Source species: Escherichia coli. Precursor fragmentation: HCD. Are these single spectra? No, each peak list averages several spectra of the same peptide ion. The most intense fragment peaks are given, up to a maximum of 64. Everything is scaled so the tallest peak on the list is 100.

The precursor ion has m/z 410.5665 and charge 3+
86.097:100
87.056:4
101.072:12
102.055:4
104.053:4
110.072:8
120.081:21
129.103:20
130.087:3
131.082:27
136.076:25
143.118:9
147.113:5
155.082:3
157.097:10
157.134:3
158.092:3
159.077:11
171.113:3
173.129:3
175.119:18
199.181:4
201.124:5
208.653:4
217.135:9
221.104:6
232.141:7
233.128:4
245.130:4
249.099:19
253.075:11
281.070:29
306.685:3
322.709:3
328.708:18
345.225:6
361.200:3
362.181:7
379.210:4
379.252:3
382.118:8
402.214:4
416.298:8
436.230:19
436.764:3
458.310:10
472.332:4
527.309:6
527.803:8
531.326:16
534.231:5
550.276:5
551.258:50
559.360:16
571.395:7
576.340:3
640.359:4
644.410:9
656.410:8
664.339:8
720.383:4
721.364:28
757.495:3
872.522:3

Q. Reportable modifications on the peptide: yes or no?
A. Yes, specifically deamidation on N8.

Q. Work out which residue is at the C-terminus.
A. Residue: arginine (R).

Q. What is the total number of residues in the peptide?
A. It has 11 residues.

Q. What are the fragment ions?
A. 175.119 y1 +R; 416.298 y3 +LK; 208.653 y3++; 531.326 y4 +N(+0.98); 644.410 y5 +L; 322.709 y5++; 757.495 y6 +L; 379.252 y6++; 872.522 y7 +D; 436.764 y7++; 159.077 b2 +SA; 158.092 y1-NH3; 527.309 y9-H2O++; 527.803 y9-NH3++; 131.082 a2; 86.097 imm. L/I; 101.072 imm. Q

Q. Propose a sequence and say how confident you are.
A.
1) SAQADLLN(+0.98)LKR (confidence 99%)

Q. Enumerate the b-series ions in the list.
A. b2.